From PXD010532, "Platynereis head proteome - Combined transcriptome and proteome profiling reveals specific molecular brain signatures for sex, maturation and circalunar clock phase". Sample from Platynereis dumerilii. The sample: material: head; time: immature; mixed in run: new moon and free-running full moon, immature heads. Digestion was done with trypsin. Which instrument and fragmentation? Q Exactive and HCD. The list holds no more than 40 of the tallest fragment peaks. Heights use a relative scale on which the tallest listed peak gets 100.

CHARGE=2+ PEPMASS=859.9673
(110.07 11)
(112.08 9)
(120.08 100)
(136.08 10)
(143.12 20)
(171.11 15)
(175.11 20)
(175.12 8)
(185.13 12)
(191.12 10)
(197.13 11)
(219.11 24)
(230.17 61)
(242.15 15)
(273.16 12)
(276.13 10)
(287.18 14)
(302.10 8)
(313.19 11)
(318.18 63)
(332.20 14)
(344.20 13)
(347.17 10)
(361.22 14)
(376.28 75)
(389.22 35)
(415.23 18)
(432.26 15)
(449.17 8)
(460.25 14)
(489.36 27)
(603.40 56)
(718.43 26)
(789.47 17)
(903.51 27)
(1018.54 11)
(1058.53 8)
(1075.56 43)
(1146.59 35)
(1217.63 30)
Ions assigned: Imm-F (120.08), y1 (376.28), b3 (318.18), whole tag (230.17), y3 (603.40), y8 (1075.56), b4 (389.22), y9 (1146.59), y10 (1217.63), y2 (489.36), y6 (903.51), y4 (718.43), internal FA (219.11), a2 (143.12), y5 (789.47), b2 (171.11), internal IFA (332.20), a4 (361.22), internal AL (185.13), internal LAAG (313.19), y7 (1018.54), internal FA-28 (191.12), y8-17 (1058.53)
Possible identities:
* GIFALAAGDNADNLK[+229.1629]: firm, 99%
Modified residues: a TMT 6/10/11-plex tag on K15 | Molecular formula: C73[13C]4H124N19[15N]O24 | Source protein: Myohemerythrin (A0A411F675)